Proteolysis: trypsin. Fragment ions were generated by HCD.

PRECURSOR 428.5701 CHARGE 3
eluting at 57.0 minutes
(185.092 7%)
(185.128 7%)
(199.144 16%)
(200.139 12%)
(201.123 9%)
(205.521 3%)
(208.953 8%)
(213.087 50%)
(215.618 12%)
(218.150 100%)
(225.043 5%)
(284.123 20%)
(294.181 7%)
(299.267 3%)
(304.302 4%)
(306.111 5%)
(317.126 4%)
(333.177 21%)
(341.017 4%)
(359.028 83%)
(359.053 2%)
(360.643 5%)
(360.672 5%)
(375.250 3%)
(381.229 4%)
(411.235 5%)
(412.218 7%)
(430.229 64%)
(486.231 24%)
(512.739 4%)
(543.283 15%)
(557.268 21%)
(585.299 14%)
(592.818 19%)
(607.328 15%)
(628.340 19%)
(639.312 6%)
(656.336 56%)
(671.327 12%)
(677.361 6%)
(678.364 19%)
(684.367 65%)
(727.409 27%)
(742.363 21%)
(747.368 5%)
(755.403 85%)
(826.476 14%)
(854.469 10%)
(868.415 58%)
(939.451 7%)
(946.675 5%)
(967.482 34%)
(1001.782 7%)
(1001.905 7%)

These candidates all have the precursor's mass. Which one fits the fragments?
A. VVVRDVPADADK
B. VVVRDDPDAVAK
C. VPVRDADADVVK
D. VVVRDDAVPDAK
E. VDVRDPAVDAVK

Candidate D. The counts of b and y ions that match are 4 for A, 6 for B, 2 for C, 10 for D and 3 for E.

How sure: 0.99
Matched peaks:
218.15 → y2
755.40 → b7
684.37 → b6
430.23 → y4
213.09 → int. PD
727.41 → a7
486.23 → int. VRDD
333.18 → y3
284.12 → int. PDA
592.82 → y11^2
199.14 → b2
543.28 → y10^2
826.48 → a8
200.14 → y2-H2O
215.62 → y4^2
854.47 → b8
201.12 → y2-NH3
185.09 → int. PD-CO
412.22 → y4-H2O